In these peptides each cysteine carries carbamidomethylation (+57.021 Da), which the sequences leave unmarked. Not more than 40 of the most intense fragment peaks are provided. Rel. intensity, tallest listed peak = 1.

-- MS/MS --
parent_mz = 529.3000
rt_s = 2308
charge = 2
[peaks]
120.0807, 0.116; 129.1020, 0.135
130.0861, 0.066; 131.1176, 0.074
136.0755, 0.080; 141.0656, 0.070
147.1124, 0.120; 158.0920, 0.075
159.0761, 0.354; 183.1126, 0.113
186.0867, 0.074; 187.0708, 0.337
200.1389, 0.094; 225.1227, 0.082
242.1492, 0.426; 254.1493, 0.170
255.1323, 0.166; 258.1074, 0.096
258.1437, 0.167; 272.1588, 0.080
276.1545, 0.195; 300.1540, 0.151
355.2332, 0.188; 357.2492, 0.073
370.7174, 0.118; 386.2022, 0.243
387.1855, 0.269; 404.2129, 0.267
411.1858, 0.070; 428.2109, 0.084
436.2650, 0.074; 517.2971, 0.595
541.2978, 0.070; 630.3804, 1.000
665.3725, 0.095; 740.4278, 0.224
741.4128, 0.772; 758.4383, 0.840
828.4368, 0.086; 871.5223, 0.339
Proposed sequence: N(deam)AIQLLQEK
Confidence: 99%
PTMs: deamidation on N1
Calculated mass: 1056.5815 Da
Precursor error: +3.7 ppm
Neutral mass: 1056.585 Da
Fragment ions: y1-H2O at 129.1020 | y1-NH3 at 130.0861 | y1 at 147.1124 | a2 at 159.0761 | b2 at 187.0708 | IQ internal at 242.1492 | QE internal at 258.1074 | y2-H2O at 258.1437 | a3 at 272.1588 | y2 at 276.1545 | b3 at 300.1540 | IQL internal at 355.2332 | y6-H2O^2 at 370.7174 | y3-H2O at 386.2022 | y3-NH3 at 387.1855 | y3 at 404.2129 | b4-NH3 at 411.1858 | b4 at 428.2109 | y7^2 at 436.2650 | y4 at 517.2971 | b5 at 541.2978 | y5 at 630.3804 | y6-H2O at 740.4278 | y6-NH3 at 741.4128 | y6 at 758.4383 | y7 at 871.5223

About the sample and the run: The material is from Homo sapiens. Cleaved with trypsin. The fragments were produced by HCD.